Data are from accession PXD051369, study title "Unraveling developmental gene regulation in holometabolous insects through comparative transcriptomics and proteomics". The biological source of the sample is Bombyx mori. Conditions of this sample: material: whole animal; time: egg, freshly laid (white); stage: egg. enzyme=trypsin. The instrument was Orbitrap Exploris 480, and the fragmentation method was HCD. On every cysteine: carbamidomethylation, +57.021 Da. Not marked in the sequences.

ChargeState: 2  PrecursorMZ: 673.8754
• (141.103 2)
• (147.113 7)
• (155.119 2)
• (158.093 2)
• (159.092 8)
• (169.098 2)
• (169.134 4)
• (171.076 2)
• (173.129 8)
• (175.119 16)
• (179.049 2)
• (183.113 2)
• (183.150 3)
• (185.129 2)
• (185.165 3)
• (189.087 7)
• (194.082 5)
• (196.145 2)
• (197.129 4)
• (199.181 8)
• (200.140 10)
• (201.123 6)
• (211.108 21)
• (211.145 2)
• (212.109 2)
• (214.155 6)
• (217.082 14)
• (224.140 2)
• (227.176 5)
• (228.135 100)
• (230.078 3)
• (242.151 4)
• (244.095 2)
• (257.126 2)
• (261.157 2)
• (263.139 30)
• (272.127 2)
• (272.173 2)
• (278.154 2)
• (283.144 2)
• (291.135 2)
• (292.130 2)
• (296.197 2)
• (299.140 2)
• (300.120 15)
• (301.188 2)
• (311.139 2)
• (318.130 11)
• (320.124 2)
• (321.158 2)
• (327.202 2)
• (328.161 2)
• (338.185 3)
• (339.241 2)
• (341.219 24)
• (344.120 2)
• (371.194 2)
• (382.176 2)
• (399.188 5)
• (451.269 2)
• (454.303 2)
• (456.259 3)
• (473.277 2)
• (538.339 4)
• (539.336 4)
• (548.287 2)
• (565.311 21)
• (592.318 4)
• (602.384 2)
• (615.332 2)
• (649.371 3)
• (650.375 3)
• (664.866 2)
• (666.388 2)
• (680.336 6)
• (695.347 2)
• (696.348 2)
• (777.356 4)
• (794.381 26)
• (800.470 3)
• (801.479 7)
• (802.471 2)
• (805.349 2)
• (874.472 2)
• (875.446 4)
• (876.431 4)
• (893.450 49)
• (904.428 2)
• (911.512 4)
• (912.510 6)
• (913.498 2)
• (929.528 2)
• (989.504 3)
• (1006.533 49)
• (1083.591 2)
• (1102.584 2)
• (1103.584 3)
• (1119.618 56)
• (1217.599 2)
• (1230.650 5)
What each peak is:
mz,ion
175.119,y1
338.185,y2
451.269,y3
565.311,y4
680.336,y5
794.381,y6
893.450,y7
1006.533,y8
1119.618,y9
228.135,b2
341.219,b3
454.303,b4
158.093,y1-17
321.158,y2-17
548.287,y4-17
777.356,y6-17
875.446,y7-18
876.431,y7-17
989.504,y8-17
1102.584,y9-17
1230.650,y10-17
615.332,y10-18^2
211.108,b2-17
200.140,a2
664.866,precursor-18^2
199.181,int. II-28
214.155,int. QI-28
227.176,int. II
230.078,int. ND
242.151,int. QI
327.202,int. IVN
344.120,int. NDN
212.109,b2-17 13C
1103.584,y9-17 13C
Leading candidate: VQIIVNDNLYR
How sure: confident, 99%
PTMs: none; Molecular formula: C60H99N17O18; Precursor mass error: +0.6 ppm; Intensity explained: 64%; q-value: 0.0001; From protein: 1,4-alpha-glucan branching enzyme (A0A8R2GAR6); Residues: 132-142; Taxon: Bombyx mori; Order taken from the database: V1-Q2